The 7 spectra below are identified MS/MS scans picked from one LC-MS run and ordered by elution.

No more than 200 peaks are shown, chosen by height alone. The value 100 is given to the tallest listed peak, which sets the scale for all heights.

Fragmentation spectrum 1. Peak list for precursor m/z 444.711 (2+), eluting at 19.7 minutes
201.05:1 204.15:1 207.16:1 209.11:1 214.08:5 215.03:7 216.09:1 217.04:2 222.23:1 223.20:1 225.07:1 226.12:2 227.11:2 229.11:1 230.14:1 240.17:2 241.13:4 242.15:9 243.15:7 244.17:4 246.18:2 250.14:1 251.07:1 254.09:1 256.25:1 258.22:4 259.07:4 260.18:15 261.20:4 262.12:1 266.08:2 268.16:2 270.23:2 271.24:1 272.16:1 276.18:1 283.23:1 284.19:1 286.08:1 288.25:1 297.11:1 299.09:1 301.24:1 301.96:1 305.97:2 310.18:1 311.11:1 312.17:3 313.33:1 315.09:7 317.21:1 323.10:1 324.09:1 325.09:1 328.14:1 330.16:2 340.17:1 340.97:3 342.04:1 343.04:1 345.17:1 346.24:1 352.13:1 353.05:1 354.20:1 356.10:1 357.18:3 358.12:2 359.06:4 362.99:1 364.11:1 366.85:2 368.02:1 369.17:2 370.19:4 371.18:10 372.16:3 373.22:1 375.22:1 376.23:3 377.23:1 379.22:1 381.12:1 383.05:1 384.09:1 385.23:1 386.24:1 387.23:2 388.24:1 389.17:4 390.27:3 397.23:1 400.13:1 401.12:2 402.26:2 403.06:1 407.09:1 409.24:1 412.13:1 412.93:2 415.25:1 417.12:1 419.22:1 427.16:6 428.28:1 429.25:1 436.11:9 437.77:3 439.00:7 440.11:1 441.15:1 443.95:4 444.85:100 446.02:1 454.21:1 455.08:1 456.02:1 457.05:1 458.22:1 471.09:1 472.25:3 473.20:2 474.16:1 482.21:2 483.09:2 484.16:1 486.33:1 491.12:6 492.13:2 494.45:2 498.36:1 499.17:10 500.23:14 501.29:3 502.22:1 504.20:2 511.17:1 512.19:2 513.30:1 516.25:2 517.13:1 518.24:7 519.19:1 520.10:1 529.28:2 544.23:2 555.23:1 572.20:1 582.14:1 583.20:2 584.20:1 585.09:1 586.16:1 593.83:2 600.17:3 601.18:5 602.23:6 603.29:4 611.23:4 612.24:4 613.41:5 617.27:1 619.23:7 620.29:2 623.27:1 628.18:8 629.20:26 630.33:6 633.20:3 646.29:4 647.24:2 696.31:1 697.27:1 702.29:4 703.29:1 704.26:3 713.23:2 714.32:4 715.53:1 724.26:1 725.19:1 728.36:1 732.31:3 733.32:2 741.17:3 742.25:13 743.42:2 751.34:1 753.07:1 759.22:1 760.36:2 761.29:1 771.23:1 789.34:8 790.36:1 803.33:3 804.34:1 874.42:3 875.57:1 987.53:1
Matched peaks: 629.20 [b5], 260.18 [y2], 500.23 [b4], 742.25 [b6], 371.18 [b3], 436.11 [precursor-H2O²⁺], 242.15 [y2-H2O], 215.03 [a2], 518.24 [y4], 630.33 [b5+i], 646.29 [y5], 611.23 [b5-H2O], 226.12 [b2-NH3], 743.42 [b6+i], 647.24 [y5+i], 225.07 [b2-H2O], 519.19 [y4+i], 724.26 [b6-H2O]
Ranked matches:
1) (pyro)-QMQEELK | 0.99

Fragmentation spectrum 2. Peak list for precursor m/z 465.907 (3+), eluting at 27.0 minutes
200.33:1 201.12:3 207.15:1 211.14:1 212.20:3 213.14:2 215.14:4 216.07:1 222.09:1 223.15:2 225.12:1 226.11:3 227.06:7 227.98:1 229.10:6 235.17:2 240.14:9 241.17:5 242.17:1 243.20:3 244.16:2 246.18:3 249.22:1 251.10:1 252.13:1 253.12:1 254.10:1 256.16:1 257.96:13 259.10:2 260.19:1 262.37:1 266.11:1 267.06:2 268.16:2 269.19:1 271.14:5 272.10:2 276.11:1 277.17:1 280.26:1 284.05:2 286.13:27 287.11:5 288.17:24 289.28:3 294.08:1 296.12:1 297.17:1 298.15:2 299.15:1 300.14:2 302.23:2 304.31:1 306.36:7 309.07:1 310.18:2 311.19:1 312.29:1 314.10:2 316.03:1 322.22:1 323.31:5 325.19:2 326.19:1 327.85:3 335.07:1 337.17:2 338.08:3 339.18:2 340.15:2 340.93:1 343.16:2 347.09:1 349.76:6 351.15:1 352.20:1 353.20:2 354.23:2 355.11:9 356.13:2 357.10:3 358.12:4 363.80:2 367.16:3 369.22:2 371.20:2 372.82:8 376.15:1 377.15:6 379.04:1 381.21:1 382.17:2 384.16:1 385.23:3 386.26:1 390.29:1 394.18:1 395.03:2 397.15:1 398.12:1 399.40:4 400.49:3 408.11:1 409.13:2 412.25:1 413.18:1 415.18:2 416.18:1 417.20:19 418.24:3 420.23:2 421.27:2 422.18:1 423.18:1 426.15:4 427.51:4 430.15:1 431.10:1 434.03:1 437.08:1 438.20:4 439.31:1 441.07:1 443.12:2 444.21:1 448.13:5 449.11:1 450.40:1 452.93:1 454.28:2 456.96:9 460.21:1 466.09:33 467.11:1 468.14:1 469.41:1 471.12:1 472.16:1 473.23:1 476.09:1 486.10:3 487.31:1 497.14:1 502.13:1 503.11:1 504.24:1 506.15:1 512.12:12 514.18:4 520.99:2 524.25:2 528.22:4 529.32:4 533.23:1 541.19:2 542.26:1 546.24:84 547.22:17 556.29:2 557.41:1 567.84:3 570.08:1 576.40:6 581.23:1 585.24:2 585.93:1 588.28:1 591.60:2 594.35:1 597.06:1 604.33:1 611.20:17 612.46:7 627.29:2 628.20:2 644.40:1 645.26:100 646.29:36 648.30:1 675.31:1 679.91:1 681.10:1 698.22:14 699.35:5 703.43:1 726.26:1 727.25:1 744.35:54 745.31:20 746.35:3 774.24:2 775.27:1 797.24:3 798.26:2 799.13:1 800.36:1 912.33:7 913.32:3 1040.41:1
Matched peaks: 611.20 [y5], 698.22 [y6 or b6], 257.96 [y4²⁺], 512.12 [y9-NH3²⁺ or y9-H2O²⁺], 456.96 [y8²⁺], 912.33 [y8], 227.06 [b2], 377.15 [y3], 514.18 [y4], 797.24 [y7], 913.32 [y8+i], 338.08 [b3-H2O], 798.26 [y7+i]
Ranked matches:
1) LIEQDVSPHMAR | 0.90

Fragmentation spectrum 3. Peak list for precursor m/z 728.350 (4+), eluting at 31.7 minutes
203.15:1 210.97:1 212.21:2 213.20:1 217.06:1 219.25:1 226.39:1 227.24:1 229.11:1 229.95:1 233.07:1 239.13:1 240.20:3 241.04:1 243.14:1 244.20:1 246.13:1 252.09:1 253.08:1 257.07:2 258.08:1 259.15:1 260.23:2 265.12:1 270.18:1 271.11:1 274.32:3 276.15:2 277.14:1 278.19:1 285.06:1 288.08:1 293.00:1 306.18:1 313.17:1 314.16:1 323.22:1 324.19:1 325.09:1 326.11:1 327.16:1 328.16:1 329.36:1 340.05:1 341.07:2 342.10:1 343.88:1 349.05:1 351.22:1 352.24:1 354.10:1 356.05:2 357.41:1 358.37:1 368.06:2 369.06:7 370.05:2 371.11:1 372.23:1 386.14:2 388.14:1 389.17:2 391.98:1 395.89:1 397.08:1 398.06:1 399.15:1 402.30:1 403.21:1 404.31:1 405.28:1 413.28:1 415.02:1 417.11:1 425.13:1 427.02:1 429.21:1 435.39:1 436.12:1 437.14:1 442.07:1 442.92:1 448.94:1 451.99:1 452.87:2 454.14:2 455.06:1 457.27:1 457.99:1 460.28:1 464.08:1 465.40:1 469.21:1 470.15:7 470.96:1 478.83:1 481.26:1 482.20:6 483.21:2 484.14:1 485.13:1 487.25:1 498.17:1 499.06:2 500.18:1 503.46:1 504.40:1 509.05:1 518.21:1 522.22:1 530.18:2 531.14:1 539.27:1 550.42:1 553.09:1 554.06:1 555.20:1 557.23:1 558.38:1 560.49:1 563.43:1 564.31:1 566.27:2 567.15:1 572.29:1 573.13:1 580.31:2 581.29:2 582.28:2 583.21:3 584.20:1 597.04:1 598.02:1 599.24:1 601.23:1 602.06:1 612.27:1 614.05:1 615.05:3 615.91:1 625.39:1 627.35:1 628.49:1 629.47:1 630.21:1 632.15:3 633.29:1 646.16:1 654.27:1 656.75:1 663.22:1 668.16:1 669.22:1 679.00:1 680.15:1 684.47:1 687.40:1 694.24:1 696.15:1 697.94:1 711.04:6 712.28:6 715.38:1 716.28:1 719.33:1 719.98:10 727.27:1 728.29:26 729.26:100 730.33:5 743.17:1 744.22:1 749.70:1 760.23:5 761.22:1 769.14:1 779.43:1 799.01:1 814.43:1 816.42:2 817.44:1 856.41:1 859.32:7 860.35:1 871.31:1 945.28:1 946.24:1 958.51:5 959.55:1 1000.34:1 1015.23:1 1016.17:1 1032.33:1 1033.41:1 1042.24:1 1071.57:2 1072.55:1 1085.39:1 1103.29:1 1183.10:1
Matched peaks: 482.20 [b4-NH3], 583.21 [y5-H2O], 483.21 [b4-NH3+i], 530.18 [y4], 257.07 [b2], 816.42 [y7], 499.06 [b4], 481.26 [b4-H2O], 239.13 [b2-H2O], 1032.33 [y9], 715.38 [y6], 601.23 [y5], 584.20 [y5-H2O+i], 402.30 [y3], 1033.41 [y9+i], 856.41 [b8], 1103.29 [y10], 627.35 [b5], 817.44 [y7+i], 500.18 [b4+i], 531.14 [y4+i]
Ranked matches:
1) KQNQQSAAGQGQFGTEFASETNAQQVR | 0.99

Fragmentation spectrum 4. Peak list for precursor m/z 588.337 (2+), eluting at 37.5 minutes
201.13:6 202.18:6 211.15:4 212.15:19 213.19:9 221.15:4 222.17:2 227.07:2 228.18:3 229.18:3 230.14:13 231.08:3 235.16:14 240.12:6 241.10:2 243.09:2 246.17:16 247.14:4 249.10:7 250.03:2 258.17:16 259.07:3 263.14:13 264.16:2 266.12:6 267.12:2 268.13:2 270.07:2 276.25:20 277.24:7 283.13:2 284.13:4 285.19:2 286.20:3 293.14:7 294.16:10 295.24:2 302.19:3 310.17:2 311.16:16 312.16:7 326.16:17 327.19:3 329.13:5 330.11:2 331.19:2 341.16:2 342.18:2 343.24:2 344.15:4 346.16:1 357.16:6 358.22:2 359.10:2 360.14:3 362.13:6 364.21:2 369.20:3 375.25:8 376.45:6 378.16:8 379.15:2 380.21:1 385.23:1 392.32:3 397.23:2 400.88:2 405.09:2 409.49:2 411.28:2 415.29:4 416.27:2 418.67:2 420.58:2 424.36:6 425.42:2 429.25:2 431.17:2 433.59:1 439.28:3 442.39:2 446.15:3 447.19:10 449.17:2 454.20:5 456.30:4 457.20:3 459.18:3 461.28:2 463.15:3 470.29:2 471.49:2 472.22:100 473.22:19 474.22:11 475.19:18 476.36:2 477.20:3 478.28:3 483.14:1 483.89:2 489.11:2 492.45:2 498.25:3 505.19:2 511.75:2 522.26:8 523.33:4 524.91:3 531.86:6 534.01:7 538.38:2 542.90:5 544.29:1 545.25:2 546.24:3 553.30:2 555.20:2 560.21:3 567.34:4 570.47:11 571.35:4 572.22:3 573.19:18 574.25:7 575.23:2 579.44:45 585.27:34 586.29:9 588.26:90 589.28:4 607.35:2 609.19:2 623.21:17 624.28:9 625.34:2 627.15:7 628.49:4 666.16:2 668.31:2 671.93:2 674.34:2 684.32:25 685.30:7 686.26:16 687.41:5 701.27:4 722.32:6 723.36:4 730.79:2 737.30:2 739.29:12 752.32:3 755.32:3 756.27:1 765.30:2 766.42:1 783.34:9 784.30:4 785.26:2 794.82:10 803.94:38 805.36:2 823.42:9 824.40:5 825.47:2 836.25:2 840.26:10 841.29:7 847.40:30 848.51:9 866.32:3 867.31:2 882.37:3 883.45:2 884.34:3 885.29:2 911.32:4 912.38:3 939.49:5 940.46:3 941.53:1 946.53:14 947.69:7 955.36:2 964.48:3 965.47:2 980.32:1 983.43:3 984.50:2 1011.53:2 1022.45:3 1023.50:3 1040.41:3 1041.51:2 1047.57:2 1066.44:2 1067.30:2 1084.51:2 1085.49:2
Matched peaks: 472.22 [y4], 579.44 [precursor-H2O²⁺], 585.27 [y5], 847.40 [y7], 684.32 [y6], 276.25 [y2], 473.22 [y4+i], 212.15 [b2-H2O], 475.19 [b4-NH3], 573.19 [b5-H2O], 258.17 [y2-H2O], 686.26 [b6-H2O], 311.16 [b3-H2O], 946.53 [y8], 230.14 [b2], 848.51 [y7+i], 586.29 [y5+i], 783.34 [b7-H2O], 375.25 [y3], 947.69 [y8+i], 685.30 [y6+i], 357.16 [y3-H2O], 329.13 [b3], 454.20 [y4-H2O], 567.34 [y5-H2O], 1047.57 [y9], 1011.53 [b9-H2O], 476.36 [b4-NH3+i], 358.22 [y3-H2O+i]
Ranked matches:
1) QTVYVIPVEK | 0.99

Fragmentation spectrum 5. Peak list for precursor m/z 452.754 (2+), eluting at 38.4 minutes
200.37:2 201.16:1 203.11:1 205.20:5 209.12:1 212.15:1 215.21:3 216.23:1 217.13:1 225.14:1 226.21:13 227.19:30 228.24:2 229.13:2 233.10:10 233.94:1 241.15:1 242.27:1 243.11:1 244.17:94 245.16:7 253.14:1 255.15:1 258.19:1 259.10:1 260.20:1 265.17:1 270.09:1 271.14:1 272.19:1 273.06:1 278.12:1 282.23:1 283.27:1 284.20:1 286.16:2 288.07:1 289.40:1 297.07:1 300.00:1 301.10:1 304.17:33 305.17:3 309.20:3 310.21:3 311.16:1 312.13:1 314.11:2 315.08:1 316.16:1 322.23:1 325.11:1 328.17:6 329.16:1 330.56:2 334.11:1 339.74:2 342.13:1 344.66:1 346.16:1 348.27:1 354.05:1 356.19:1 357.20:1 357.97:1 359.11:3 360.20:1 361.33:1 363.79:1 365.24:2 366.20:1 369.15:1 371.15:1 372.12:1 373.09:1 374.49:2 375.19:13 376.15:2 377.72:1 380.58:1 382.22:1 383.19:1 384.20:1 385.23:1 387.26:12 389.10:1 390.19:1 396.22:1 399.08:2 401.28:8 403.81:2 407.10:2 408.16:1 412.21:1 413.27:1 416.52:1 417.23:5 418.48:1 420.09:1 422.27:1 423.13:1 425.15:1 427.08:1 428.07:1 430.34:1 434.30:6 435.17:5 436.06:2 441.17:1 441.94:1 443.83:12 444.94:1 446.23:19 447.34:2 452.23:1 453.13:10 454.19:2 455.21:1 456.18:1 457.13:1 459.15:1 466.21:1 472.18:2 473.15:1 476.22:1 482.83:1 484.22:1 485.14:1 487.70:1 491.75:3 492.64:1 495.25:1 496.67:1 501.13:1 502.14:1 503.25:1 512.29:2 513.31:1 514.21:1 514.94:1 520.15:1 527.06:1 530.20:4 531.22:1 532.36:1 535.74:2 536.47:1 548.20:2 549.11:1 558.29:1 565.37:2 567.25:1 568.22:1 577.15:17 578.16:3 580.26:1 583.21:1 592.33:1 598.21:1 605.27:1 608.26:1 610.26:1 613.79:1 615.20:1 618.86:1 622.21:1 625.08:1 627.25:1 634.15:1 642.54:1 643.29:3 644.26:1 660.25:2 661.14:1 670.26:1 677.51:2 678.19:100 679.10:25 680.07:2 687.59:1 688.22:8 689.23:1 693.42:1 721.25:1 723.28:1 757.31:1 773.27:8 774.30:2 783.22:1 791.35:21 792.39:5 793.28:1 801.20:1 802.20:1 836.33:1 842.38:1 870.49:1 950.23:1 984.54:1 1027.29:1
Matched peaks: 678.19 [y6], 244.17 [y2], 227.19 [b2], 679.10 [y6+i], 791.35 [y7], 446.23 [y4], 577.15 [y5], 375.19 [y3], 226.21 [y2-H2O], 443.83 [precursor-H2O²⁺], 387.26 [y7-H2O²⁺], 773.27 [y7-H2O], 328.17 [b3], 792.39 [y7+i], 530.20 [b5], 643.29 [b6-H2O], 578.16 [y5+i], 339.74 [y6²⁺], 447.34 [y4+i], 774.30 [y7-H2O+i], 376.15 [y3+i], 644.26 [b6-H2O+i], 531.22 [b5+i]
Ranked matches:
1) LLTMAMPK | 0.99

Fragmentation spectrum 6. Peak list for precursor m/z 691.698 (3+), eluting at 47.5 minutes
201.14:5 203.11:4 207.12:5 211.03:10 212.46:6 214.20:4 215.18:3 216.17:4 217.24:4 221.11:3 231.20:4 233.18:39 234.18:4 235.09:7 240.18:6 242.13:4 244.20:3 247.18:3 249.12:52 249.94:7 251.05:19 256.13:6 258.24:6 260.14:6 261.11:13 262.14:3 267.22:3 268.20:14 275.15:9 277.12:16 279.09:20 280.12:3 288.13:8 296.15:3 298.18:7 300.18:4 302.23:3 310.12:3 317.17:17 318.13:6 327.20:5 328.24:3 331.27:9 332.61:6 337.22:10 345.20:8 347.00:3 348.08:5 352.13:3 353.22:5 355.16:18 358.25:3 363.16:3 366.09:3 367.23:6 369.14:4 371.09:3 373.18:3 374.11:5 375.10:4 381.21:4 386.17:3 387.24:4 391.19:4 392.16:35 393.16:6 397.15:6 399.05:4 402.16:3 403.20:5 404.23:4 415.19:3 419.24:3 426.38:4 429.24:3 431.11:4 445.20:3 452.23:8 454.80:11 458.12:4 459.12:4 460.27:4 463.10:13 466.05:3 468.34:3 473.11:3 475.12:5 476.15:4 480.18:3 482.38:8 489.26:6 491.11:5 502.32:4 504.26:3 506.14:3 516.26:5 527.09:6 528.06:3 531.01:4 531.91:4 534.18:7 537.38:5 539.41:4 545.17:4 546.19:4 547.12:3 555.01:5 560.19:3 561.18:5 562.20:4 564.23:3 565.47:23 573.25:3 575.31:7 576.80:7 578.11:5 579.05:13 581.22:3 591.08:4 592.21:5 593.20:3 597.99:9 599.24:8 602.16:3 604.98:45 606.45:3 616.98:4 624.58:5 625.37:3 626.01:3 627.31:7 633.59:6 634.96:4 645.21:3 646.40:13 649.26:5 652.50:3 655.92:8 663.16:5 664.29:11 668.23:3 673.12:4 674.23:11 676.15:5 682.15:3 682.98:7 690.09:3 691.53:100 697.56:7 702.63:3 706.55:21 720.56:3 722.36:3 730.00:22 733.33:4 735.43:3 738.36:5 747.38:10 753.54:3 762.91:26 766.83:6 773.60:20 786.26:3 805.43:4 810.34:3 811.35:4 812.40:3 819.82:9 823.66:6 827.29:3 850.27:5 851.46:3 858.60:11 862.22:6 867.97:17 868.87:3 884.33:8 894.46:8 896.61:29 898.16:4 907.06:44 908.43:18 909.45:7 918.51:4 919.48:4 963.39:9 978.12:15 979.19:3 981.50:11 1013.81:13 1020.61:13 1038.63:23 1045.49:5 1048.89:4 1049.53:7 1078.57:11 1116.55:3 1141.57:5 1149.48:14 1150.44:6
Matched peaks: 604.98 [y17³⁺], 907.06 [y17²⁺], 233.18 [a2], 730.00 [y13²⁺], 773.60 [y14²⁺], 1149.48 [y10], 261.11 [b2], 858.60 [y16²⁺], 1078.57 [y9], 275.15 [y2], 963.39 [y8], 575.31 [y10²⁺], 1150.44 [y10+i], 862.22 [y7], 475.12 [y4], 733.33 [y6], 415.19 [b4], 358.25 [b3]
Ranked matches:
1) IFPGISPIVADTEEEAEKK | 0.99

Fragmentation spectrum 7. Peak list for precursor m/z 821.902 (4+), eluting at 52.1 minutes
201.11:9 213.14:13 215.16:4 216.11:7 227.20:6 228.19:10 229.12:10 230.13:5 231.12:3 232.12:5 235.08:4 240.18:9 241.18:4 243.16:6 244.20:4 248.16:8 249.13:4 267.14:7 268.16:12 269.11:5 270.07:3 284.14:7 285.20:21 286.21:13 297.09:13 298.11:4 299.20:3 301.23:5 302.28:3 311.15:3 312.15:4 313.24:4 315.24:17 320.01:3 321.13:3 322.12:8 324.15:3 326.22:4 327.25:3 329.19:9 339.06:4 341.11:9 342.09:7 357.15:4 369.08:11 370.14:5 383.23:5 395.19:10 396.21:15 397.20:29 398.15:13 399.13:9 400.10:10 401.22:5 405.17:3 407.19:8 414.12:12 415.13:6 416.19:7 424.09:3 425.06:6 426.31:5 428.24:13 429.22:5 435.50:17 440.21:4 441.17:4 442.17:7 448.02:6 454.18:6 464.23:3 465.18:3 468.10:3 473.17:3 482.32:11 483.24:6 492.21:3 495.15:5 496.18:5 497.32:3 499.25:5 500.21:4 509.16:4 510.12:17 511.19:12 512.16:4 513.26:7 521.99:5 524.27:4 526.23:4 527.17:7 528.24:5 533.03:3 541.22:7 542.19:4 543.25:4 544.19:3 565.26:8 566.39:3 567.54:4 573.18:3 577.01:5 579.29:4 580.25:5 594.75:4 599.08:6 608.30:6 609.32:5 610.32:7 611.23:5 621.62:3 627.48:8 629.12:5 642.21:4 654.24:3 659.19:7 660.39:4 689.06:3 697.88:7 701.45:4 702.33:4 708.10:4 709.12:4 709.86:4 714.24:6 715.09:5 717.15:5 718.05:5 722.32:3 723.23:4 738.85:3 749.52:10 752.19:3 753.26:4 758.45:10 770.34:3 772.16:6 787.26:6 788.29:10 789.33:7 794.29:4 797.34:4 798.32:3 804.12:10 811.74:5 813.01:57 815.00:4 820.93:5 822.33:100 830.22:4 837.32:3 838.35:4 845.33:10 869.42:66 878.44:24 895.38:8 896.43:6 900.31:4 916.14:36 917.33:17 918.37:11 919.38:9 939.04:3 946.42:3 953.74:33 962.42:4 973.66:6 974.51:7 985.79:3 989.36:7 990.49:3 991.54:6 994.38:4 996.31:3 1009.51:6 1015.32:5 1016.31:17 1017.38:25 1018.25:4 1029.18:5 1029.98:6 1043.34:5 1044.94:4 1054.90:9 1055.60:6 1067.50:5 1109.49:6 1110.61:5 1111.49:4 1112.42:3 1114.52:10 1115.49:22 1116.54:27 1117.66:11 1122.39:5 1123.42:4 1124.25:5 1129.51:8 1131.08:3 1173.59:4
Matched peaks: 869.42 [y7], 1115.49 [b19²⁺], 285.20 [y2-H2O], 659.19 [y5], 416.19 [y3], 1055.60 [y9], 243.16 [b2]
Ranked matches:
1) IESSHYLFLTENGHFGNWPDAPLQDIQR | 0.90

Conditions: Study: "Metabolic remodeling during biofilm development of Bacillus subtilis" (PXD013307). The sample under study is from Bacillus subtilis subsp. subtilis NCIB 3610 = ATCC 6051 = DSM 10. Conditions of this sample: strain: NCIB 3610; material: pellicle biofilm cells; time: 32 h. The sample was digested using trypsin. The experiment used HCD for fragmentation. Fragment masses are of low resolution, good to about 0.5 m/z.